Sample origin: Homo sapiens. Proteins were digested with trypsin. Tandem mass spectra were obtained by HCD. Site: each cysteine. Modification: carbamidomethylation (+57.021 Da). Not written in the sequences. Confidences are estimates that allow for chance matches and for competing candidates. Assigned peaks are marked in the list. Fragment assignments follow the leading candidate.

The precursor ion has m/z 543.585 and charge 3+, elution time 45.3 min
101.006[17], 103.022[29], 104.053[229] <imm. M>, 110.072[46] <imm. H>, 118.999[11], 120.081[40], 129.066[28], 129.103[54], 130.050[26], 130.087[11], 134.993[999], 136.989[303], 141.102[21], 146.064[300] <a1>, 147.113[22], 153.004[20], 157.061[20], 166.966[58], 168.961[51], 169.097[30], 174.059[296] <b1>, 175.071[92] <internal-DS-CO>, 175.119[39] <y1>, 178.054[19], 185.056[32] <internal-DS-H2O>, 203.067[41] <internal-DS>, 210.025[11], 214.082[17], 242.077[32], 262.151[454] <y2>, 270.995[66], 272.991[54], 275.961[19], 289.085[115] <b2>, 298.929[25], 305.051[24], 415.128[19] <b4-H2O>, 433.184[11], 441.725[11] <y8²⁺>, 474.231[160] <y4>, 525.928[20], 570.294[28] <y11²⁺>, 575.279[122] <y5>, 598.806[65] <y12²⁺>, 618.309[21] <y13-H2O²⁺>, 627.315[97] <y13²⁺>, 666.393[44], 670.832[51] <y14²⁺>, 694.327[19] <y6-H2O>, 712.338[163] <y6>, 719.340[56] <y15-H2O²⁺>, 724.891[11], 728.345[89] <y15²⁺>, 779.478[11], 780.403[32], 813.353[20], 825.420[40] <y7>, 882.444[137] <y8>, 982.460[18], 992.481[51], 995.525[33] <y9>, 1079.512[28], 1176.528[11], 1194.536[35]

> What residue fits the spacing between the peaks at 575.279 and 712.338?
The step is 137.059; histidine (H) has residue mass 137.059 and matches it.

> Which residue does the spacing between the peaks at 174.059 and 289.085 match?
Here the gap is 115.026, a match for aspartate (D) with its residue mass of 115.027.

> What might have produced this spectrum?
[Acetyl]-MDSGGGSLGLHTPDSR
Estimated probability: 0.99